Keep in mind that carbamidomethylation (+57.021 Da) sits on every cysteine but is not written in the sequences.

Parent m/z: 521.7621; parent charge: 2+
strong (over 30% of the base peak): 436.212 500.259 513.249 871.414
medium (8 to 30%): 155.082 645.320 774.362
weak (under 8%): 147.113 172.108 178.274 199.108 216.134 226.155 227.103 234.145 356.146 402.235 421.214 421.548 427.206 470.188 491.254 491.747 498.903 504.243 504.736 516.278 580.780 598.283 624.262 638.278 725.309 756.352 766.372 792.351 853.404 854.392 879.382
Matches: {"[Carbamyl]-KPEENPASK": "90%"}
PTMs: carbamylation on the N-terminus; Elemental formula: C43H71N13O17; Error: +0.5 ppm; Intensity explained: 77%; Bond coverage: 7 of 8; Residues whose order the peaks leave open: P6-A7
Fragment annotation: 147.113 [y1] | 234.145 [y2] | 402.235 [y4] | 516.278 [y5] | 645.320 [y6] | 774.362 [y7] | 871.414 [y8] | 436.212 [y8(2+)] | 172.108 [b1] | 216.134 [y2-H2O] | 756.352 [y7-H2O] | 853.404 [y8-H2O] | 854.392 [y8-NH3] | 427.206 [y8-H2O(2+)] | 624.262 [b5-NH3] | 792.351 [b7-NH3] | 879.382 [b8-NH3] | 513.249 [precursor-NH3(2+)] | 199.108 [PE-CO internal] | 227.103 [PE internal] | 356.146 [PEE internal] | 470.188 [PEEN internal] | 638.278 [PEENPA internal]

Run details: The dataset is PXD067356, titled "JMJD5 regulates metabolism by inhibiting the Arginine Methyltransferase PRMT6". Organisms in this study: Homo sapiens and Mus musculus. Experimental condition: genotype: JMJD5 catalytically dead mutant. The proteins had been digested by trypsin. Instrument: Orbitrap Fusion Lumos, HCD.